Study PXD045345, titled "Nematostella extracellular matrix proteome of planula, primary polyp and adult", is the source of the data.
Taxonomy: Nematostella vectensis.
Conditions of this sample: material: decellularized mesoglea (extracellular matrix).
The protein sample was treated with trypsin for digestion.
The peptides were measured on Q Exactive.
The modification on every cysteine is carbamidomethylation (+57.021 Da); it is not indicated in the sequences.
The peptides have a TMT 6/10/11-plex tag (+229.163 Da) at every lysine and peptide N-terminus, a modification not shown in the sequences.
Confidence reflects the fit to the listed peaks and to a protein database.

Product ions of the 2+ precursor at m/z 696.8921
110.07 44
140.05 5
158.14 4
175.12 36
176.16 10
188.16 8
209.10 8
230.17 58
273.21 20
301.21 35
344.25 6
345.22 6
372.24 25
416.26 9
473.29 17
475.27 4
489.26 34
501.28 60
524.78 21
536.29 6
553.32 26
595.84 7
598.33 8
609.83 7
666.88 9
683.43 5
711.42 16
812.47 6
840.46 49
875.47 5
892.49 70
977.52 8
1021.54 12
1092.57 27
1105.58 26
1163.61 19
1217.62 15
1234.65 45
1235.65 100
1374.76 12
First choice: AAEPLEHAGIR (very strong, 99%)
Elemental formula: C58[13C]4H102N17[15N]O18
Mass error: -2.0 ppm
Matched intensity: 73%
Bonds covered: 10 of 10
Protein: VWFA domain-containing protein (NEMVEDRAFT_v1g207953, A7S7E3)
Protein positions: 1554-1564
Protein's organism: Nematostella vectensis
Interpreted peaks:
175.12: y1
345.22: y3
416.26: y4
553.32: y5
892.49: y8
1021.54: y9
1092.57: y10
301.21: b1
372.24: b2
501.28: b3
598.33: b4
711.42: b5
840.46: b6
977.52: b7
489.26: b7(2+)
524.78: b8(2+)
1105.58: b9
609.83: b10(2+)
536.29: y5-NH3
875.47: y8-NH3
273.21: a1
344.25: a2
473.29: a3
683.43: a5
812.47: a6
209.10: int. HA
110.07: Imm-H
230.17: intact tag